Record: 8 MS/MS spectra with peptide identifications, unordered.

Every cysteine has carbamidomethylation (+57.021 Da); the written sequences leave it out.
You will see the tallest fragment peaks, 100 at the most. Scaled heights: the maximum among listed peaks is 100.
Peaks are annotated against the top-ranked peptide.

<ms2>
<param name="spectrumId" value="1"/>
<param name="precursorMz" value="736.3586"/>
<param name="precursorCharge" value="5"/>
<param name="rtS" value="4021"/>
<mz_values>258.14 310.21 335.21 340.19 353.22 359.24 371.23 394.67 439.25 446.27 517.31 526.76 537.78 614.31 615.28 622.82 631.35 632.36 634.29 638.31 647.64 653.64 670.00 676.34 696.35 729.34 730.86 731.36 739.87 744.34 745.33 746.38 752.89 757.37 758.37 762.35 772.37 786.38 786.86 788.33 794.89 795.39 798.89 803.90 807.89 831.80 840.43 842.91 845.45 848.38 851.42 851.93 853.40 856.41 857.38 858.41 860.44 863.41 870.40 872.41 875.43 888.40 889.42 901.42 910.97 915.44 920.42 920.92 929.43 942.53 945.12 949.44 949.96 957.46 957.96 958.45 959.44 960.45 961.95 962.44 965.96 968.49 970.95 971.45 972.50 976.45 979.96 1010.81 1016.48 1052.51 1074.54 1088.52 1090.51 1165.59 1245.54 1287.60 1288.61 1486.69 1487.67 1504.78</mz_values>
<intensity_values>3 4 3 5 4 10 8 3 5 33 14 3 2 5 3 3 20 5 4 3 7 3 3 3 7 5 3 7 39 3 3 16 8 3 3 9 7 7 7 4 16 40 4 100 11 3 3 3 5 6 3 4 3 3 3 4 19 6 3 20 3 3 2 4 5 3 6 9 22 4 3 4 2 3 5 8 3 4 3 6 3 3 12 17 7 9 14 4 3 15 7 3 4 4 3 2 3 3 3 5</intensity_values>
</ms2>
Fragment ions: 803.90 (y(14)++), 795.39 (y(14)-NH3++), 739.87 (y(13)++), 446.27 (y(4)), 929.43 (b(15)++), 631.35 (y(6)), 872.41 (b(14)++), 860.44 (y(15)++), 971.45 (b(16)-NH3++), 794.89 (y(14)-H2O++), 746.38 (y(7)), 979.96 (b(16)++), 517.31 (y(5)), 970.95 (b(16)-H2O++), 807.89 (b(13)++), 359.24 (y(3)), 920.92 (b(15)-NH3++), 371.23 (b(3)), 772.37 (b(12)++), 696.35 (y(12)++), 731.36 (y(13)-NH3++), 920.42 (b(15)-H2O++), 863.41 (b(14)-H2O++), 845.45 (y(8)), 910.97 (y(16)++), 614.31 (y(11)-NH3++), 851.93 (y(15)-NH3++), 798.89 (b(13)-H2O++), 353.22 (b(3)-H2O), 870.40 (b(7)-H2O), 945.12 (b(23)+++), 258.14 (b(2)), 1016.48 (b(25)+++), 757.37 (b(6)), 653.64 (b(16)+++), 730.86 (y(13)-H2O++), 622.82 (y(11)++)
Hits:
* EKLQEEMLQREEAENTLQSFRQDVDNASLAR, probability 99%
Modifications: none; Theoretical neutral mass: 3676.7751 Da; Protein match: Vimentin (VIM, P08670)

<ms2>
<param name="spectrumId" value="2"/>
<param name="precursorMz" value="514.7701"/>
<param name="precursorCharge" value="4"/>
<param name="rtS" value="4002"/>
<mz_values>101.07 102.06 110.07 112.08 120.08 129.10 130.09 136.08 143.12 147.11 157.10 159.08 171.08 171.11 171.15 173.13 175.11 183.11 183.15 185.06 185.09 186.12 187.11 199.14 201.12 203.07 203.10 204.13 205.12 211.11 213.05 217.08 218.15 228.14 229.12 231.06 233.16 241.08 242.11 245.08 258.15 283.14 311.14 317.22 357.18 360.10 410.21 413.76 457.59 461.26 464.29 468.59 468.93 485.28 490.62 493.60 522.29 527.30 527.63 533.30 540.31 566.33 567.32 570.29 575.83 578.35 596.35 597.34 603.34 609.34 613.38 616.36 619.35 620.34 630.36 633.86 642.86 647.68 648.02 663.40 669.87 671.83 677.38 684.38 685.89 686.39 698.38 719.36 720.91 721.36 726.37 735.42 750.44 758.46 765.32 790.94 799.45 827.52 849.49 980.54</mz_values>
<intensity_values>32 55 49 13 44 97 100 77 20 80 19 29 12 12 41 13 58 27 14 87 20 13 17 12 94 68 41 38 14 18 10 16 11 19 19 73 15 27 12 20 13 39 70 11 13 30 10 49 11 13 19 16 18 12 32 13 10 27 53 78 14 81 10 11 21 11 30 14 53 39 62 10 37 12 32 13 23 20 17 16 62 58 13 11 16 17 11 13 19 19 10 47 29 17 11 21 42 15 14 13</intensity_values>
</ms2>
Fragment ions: 130.09 (y(1)-NH3), 129.10 (y(1)-H2O), 566.33 (y(15)+++), 147.11 (y(1)), 533.30 (y(14)+++), 136.08 (imm(Y)), 231.06 (b(2)), 203.07 (a(2)), 102.06 (imm(E)), 110.07 (imm(H)), 735.42 (y(13)++), 799.45 (y(14)++), 609.34 (y(16)+++), 204.13 (y(2)), 490.62 (y(13)+++), 101.07 (imm(Q)), 630.36 (y(6)), 360.10 (b(3)), 790.94 (y(14)-NH3++), 647.68 (y(17)+++), 758.46 (y(7)), 187.11 (y(2)-NH3), 685.89 (y(12)++), 461.26 (y(8)++), 357.18 (internal EVQ), 186.12 (y(2)-H2O), 677.38 (y(12)-NH3++), 317.22 (y(3)), 457.59 (y(12)+++), 213.05 (b(2)-H2O)
Hits:
* DDEVQVVRGHYKGQQIGK, probability 99%
Modifications: none; Theoretical neutral mass: 2055.0498 Da

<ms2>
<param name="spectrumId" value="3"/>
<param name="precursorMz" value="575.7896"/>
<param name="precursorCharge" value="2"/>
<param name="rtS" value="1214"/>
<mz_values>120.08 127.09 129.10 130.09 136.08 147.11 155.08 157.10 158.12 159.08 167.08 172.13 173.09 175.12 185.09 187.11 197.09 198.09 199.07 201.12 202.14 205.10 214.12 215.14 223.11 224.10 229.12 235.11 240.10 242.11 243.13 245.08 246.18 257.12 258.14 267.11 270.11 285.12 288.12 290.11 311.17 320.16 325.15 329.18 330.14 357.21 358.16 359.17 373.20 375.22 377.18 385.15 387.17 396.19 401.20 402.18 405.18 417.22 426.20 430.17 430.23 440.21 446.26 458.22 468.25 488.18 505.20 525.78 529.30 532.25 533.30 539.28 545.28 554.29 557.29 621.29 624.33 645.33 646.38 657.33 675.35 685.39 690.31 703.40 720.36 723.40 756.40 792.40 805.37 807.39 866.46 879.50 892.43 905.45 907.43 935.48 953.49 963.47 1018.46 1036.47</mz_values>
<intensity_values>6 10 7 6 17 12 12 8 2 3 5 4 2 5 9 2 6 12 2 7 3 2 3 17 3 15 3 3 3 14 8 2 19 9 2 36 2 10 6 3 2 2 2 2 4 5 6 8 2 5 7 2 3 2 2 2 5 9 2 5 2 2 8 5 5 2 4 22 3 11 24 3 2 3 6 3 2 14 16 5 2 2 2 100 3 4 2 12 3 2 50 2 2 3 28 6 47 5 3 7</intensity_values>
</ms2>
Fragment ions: 703.40 (y(7)), 866.46 (y(8)), 953.49 (y(9)), 267.11 (b(3)-H2O), 533.30 (y(5)), 525.78 (y(10)++), 246.18 (y(2)), 136.08 (imm(Y)), 646.38 (y(6)), 147.11 (y(1)), 198.09 (b(2)), 285.12 (b(3)), 185.09 (internal PS), 257.12 (a(3)), 157.10 (internal PS-CO), 446.26 (y(4)), 201.12 (internal LS), 129.10 (y(1)-H2O), 288.12 (internal SAE), 130.09 (y(1)-NH3), 935.48 (y(9)-H2O), 468.25 (y(9)-H2O++), 375.22 (y(3)), 430.17 (b(4)-H2O), 357.21 (y(3)-H2O), 405.18 (internal PSYG), 167.08 (internal PS-H2O), 505.20 (b(5)), 229.12 (internal EV), 159.08 (internal SA), 258.14 (y(5)-H2O++), 685.39 (y(7)-H2O), 329.18 (internal GLSA), 401.20 (internal LSAE), 270.11 (internal SAE-H2O)
Hits:
* (+43.01)-GPSYGLSAEVK, probability 99%
Modifications: carbamylation on the N-terminus; Theoretical neutral mass: 1149.5666 Da

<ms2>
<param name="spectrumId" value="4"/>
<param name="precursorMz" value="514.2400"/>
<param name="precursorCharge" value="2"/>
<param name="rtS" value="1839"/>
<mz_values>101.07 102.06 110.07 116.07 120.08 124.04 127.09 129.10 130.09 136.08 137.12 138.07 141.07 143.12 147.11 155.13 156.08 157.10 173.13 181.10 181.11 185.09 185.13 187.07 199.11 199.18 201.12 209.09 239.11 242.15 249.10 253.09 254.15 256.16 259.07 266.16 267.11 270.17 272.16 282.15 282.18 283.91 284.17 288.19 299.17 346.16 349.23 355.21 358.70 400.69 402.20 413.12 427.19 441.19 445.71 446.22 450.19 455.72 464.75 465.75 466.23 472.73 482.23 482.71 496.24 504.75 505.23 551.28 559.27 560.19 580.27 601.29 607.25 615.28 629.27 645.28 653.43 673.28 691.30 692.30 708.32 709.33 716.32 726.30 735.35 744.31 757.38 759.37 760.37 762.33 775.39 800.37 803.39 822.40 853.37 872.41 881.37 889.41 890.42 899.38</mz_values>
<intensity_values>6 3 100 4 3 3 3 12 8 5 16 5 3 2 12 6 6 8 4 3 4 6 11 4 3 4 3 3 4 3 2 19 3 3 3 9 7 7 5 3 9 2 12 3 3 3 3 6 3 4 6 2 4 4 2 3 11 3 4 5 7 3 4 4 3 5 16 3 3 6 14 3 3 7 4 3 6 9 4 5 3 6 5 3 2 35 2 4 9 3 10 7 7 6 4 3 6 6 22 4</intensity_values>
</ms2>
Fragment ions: 110.07 (imm(H)), 744.31 (b(6)), 890.42 (y(7)), 253.09 (b(2)), 505.23 (p-H2O++), 147.11 (y(1)), 284.17 (y(2)), 129.10 (y(1)-H2O), 185.13 (internal LA), 775.39 (y(6)), 266.16 (y(2)-H2O), 673.28 (b(5)), 130.09 (y(1)-NH3), 560.19 (b(4)), 355.21 (y(3)), 881.37 (b(7)), 716.32 (a(6)), 441.19 (b(7)++), 853.37 (a(7)), 645.28 (a(5)), 120.08 (imm(F)), 726.30 (b(6)-H2O), 445.71 (y(7)++), 413.12 (b(3))
Hits:
* HN(+0.98)CFLAHK, probability 99%
Modifications: deamidation on N2; Theoretical neutral mass: 1026.4705 Da; Protein match: Alpha-fetoprotein (AFP, P02771)

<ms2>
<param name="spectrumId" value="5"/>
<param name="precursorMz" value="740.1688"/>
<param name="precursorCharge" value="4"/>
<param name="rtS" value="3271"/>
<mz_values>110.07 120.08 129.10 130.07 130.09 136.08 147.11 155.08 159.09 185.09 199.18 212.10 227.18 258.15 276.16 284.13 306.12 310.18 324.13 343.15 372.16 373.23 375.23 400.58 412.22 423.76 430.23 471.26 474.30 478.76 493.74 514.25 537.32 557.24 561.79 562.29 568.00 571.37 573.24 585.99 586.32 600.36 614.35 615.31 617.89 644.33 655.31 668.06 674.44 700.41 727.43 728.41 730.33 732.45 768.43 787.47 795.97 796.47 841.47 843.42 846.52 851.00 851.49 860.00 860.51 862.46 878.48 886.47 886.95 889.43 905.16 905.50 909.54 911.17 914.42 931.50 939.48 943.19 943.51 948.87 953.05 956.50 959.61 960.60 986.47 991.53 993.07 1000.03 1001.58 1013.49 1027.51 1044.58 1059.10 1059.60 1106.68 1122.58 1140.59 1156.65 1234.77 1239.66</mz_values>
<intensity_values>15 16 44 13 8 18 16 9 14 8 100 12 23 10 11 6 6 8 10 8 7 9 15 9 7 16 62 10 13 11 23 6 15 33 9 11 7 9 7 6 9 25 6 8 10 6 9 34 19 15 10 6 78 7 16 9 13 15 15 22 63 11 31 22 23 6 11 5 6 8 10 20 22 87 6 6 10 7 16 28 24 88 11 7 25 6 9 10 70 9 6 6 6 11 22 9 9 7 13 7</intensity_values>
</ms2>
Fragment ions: 199.18 (a(2)), 956.50 (b(8)), 911.17 (y(23)+++), 1001.58 (y(17)++), 846.52 (y(7)), 129.10 (y(1)-H2O), 668.06 (y(17)+++), 851.49 (y(14)-NH3++), 948.87 (y(24)+++), 953.05 (y(16)++), 227.18 (b(2)), 909.54 (y(15)++), 860.00 (y(14)++), 1106.68 (y(9)), 674.44 (y(11)++), 423.76 (y(7)++), 147.11 (y(1)), 120.08 (imm(F)), 796.47 (y(13)++ iso1), 841.47 (b(7)), 375.23 (y(3)), 700.41 (internal PFKVVE), 159.09 (imm(W)), 474.30 (y(4)), 1234.77 (y(10)), 795.97 (y(13)++), 959.61 (y(8)), 851.00 (y(14)-H2O++), 276.16 (y(2)), 1059.60 (y(18)++ iso1), 562.29 (b(10)-NH3++), 478.76 (b(8)++), 727.43 (b(6)), 258.15 (y(2)-H2O), 1000.03 (b(17)++), 617.89 (y(10)++), 939.48 (b(8)-NH3), 993.07 (y(17)-NH3++), 1140.59 (b(10)), 1122.58 (b(10)-H2O), 561.79 (b(10)-H2O++), 655.31 (internal PSVQQD), 373.23 (internal PFK), 130.09 (y(1)-NH3), 185.09 (internal PS), 412.22 (internal PSVQ), 372.16 (internal QQD), 1239.66 (b(11)), 1059.10 (y(18)++), 991.53 (b(17)-NH3++), 862.46 (b(15)++)
Hits:
* LIGRTWNDPSVQQDIKFLPFKVVEK, probability 99%
Modifications: none; Theoretical neutral mass: 2956.6175 Da; Protein match: Endoplasmic reticulum chaperone BiP (HSPA5, P11021)

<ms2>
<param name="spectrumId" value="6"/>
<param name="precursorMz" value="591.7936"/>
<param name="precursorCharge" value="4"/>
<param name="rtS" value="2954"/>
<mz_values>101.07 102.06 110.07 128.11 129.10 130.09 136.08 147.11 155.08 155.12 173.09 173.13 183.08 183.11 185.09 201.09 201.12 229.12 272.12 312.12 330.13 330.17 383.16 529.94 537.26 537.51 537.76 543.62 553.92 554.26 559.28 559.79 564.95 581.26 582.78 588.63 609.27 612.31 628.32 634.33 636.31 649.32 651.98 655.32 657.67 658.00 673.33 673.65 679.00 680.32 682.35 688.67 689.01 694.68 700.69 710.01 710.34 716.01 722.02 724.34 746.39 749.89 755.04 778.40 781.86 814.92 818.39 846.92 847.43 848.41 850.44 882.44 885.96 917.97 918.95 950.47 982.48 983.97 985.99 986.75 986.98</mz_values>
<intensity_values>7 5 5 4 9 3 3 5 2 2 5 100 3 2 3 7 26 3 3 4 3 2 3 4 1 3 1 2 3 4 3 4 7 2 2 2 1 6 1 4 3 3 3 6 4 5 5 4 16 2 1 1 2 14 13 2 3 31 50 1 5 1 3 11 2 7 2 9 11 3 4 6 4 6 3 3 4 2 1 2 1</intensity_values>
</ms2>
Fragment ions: 173.13 (a(2)), 722.02 (y(18)+++), 201.12 (b(2)), 679.00 (y(17)+++), 778.40 (y(12)++), 847.43 (y(13)++ iso1), 129.10 (y(1)-H2O), 846.92 (y(13)++), 101.07 (imm(Q)), 814.92 (y(13)-CH4SO++), 564.95 (y(13)+++), 201.09 (internal EA), 882.44 (y(14)++), 917.97 (y(15)++), 655.32 (y(16)+++), 612.31 (y(15)+++), 173.09 (internal EA-CO), 746.39 (y(12)-CH4SO++), 110.07 (imm(H)), 102.06 (imm(E)), 147.11 (y(1)), 312.12 (internal EAE-H2O), 885.96 (y(15)-CH4SO++), 982.48 (y(16)++), 850.44 (y(14)-CH4SO++), 183.08 (internal EA-H2O), 272.12 (internal AEA), 755.04 (y(19)+++), 330.13 (internal EAE), 229.12 (internal VE), 130.09 (y(1)-NH3), 136.08 (imm(Y)), 588.63 (y(14)+++), 330.17 (b(3)), 183.11 (b(2)-H2O), 724.34 (y(5)-NH3), 749.89 (y(11)++)
Hits:
* TVEAEAAHGTVTRHYRM(+15.99)YQK, probability 99%
Modifications: oxidation on M17; Theoretical neutral mass: 2363.1441 Da; Protein match: Isocitrate dehydrogenase [NADP] cytoplasmic (IDH1, O75874)

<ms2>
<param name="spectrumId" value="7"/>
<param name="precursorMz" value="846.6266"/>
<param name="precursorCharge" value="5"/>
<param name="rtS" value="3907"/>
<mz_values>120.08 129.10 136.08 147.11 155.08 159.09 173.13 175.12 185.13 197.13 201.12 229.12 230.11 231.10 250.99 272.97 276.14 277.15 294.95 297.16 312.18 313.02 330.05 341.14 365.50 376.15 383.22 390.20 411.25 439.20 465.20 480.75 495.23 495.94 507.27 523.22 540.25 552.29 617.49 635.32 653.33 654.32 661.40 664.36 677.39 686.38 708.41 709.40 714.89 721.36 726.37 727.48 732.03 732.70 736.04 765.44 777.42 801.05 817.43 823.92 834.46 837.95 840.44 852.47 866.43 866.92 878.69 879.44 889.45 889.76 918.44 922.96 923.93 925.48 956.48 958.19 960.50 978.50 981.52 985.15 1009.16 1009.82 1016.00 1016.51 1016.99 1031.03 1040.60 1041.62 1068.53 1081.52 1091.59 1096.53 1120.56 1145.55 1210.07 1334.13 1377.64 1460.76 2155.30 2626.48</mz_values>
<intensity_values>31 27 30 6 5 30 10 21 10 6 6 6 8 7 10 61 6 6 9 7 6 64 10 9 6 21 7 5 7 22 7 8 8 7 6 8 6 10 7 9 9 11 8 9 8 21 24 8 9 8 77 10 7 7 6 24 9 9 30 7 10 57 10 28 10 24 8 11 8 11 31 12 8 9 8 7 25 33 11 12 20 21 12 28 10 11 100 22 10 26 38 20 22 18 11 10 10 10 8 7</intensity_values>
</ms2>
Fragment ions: 1091.59 (b(10)), 978.50 (b(9)), 120.08 (imm(F)), 159.09 (imm(W)), 817.43 (b(7)-NH3), 136.08 (imm(Y)), 1016.51 (y(17)++ iso1), 852.47 (y(8)), 1081.52 (y(18)++), 960.50 (b(9)-H2O), 765.44 (y(7)), 708.41 (y(6)), 175.12 (y(1)), 1096.53 (y(10)), 1009.16 (y(26)+++), 1145.55 (y(19)++), 1016.00 (y(17)++), 922.96 (y(16)++), 981.52 (y(9)), 1210.07 (y(20)++), 889.76 (y(22)+++), 1377.64 (y(23)++), 1334.13 (y(22)++), 866.43 (y(15)++), 834.46 (b(7)), 777.42 (b(6)), 721.36 (y(18)+++), 480.75 (b(9)-H2O++), 411.25 (y(3)), 465.20 (internal STFQ(+0.98)), 383.22 (y(7)++), 312.18 (y(2))
Hits:
* KYSVWIGGSILASLSTFQ(+0.98)QMWISKQEYDESGPSIVHR, probability 90%
* KYSVWIGGSILASLSTFQQ(+0.98)MWISKQEYDESGPSIVHR, probability 5%
The peaks do not settle the modification site.
Modifications: deamidation on Q18; Theoretical neutral mass: 4228.0939 Da

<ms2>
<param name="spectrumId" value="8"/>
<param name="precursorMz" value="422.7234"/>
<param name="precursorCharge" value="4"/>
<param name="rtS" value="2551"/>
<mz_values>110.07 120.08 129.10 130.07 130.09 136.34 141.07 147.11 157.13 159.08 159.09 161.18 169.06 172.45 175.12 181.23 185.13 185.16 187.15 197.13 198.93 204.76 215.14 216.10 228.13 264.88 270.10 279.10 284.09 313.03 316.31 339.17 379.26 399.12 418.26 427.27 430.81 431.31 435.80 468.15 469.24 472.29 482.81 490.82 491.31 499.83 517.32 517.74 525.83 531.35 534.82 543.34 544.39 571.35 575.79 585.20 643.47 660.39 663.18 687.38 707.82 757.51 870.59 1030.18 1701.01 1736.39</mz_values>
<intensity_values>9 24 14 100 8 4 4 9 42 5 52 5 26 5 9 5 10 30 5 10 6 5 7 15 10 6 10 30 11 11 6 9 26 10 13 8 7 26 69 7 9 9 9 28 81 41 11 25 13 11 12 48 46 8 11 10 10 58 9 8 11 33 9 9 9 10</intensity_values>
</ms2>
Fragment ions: 491.31 (y(8)-NH3++), 435.80 (y(7)++), 159.09 (imm(W)), 543.34 (y(9)++), 544.39 (y(4)), 499.83 (y(8)++), 757.51 (y(6)), 169.06 (b(2)-H2O), 431.31 (y(3)), 379.26 (y(6)++), 216.10 (internal SQ), 284.09 (b(3)-H2O), 399.12 (b(4)-H2O), 228.13 (internal LN), 643.47 (y(5)), 585.20 (b(5)-H2O), 870.59 (y(7)), 175.12 (y(1))
Hits:
* EGDDWSQLNVLKKR, probability 99%
Modifications: none; Theoretical neutral mass: 1686.8689 Da; Protein match: Sodium channel modifier 1 (SCNM1, Q9BWG6)

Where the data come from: The sample was taken from Homo sapiens. Proteins were cut into peptides with trypsin. Precursor fragmentation: HCD.